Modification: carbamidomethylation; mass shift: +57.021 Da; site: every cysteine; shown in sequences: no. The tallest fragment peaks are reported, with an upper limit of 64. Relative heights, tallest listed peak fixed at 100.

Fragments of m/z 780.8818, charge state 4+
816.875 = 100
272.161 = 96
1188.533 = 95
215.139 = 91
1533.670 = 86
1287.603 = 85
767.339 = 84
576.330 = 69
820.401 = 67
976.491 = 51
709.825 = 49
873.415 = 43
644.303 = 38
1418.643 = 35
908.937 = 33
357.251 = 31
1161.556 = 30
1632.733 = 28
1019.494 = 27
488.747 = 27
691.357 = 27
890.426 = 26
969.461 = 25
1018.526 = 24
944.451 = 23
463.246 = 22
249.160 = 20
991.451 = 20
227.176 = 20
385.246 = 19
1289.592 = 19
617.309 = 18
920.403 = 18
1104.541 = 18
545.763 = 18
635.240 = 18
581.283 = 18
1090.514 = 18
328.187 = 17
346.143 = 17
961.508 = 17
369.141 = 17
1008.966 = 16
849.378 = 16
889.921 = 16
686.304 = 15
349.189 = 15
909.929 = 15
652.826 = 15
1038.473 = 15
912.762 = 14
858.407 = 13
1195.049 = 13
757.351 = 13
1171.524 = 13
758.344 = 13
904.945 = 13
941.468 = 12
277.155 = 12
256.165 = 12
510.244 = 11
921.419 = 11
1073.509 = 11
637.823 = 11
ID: TLGLYGKDQQEAALVDMVN[-17.0265]DGVEDLRCK
P(correct): 0.75
Alternatives: something else, probability 0.25
Measured neutral mass: 3119.498 Da
Peaks accounted for:
816.875 = 100 <y14^2>
272.161 = 96 <b3>
1188.533 = 95 <y10>
215.139 = 91 <b2>
1533.670 = 86 <y13>
1287.603 = 85 <y11>
767.339 = 84 <y13^2>
576.330 = 69 <y4>
820.401 = 67 <y6>
976.491 = 51 <none>
709.825 = 49 <y12^2>
873.415 = 43 <y15^2>
644.303 = 38 <y11^2>
1418.643 = 35 <y12>
908.937 = 33 <y16^2>
357.251 = 31 <a4>
1161.556 = 30 <none>
1632.733 = 28 <y14>
1019.494 = 27 <none>
488.747 = 27 <y8^2>
691.357 = 27 <y5>
890.426 = 26 <none>
969.461 = 25 <y26^3>
1018.526 = 24 <none>
944.451 = 23 <y17^2>
463.246 = 22 <y3>
249.160 = 20 <internal LY-CO>
991.451 = 20 <none>
227.176 = 20 <none>
385.246 = 19 <b4>
1289.592 = 19 <none>
617.309 = 18 <b11^2>
920.403 = 18 <none>
1104.541 = 18 <none>
545.763 = 18 <none>
635.240 = 18 <none>
581.283 = 18 <none>
1090.514 = 18 <none>
328.187 = 17 <internal LVD>
346.143 = 17 <internal VDM>
961.508 = 17 <none>
369.141 = 17 <internal VN[-17.0265]DG>
1008.966 = 16 <y18^2>
849.378 = 16 <none>
889.921 = 16 <none>
686.304 = 15 <none>
349.189 = 15 <internal YGK>
909.929 = 15 <none>
652.826 = 15 <b12^2>
1038.473 = 15 <none>
912.762 = 14 <y24^3>
858.407 = 13 <y23^3>
1195.049 = 13 <none>
757.351 = 13 <none>
1171.524 = 13 <none>
758.344 = 13 <none>
904.945 = 13 <none>
941.468 = 12 <none>
277.155 = 12 <internal LY>
256.165 = 12 <internal AAL>
510.244 = 11 <none>
921.419 = 11 <none>
1073.509 = 11 <y9-H2O>
637.823 = 11 <none>

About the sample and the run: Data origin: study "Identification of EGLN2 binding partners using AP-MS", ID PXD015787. Sampled organism(s): Homo sapiens. Sample conditions: material: cell lysate GST pull-down; extract: GST affinity purification, tryptic peptides. The proteins underwent trypsin digestion. Which instrument and fragmentation? Q Exactive and HCD.